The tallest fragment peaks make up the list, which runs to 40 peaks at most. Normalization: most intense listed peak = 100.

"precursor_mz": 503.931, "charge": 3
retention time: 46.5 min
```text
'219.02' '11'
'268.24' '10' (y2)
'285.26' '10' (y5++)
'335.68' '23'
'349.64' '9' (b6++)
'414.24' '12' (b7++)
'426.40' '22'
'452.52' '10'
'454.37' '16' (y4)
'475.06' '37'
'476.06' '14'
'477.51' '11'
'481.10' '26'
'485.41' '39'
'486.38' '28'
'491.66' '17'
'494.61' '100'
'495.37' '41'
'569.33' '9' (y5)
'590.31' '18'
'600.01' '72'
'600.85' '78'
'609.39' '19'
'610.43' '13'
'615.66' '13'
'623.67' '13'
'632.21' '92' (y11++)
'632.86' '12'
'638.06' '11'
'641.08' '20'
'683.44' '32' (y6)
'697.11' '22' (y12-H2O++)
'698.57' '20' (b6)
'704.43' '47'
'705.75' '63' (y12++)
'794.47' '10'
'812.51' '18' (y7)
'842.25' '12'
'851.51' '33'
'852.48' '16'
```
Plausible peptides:
  VFK[Label:13C(6)15N(2)]DTVENDGEIK[Label:13C(6)15N(2)] [99%]
Molecular formula: C53[13C]12H104N12[15N]4O24
Calculated monoisotopic mass: 1508.7693 Da
Intensity explained: 29%
Bonds covered: 7 of 12
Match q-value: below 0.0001
From protein: Aspartate--tRNA ligase (aspS, A6QHH2)
Position in protein: 313-325
Neutral mass: 1508.771 Da
Residues whose order the peaks leave open: K3-V6, G10-E11, I12-K13

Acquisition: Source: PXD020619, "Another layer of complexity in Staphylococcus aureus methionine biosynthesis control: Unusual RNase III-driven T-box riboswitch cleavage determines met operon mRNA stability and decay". Sample from Staphylococcus aureus subsp. aureus str. Newman. The peptides result from digestion with trypsin. The fragmentation method was CID. The fragment scans are low resolution (about ±0.5 m/z).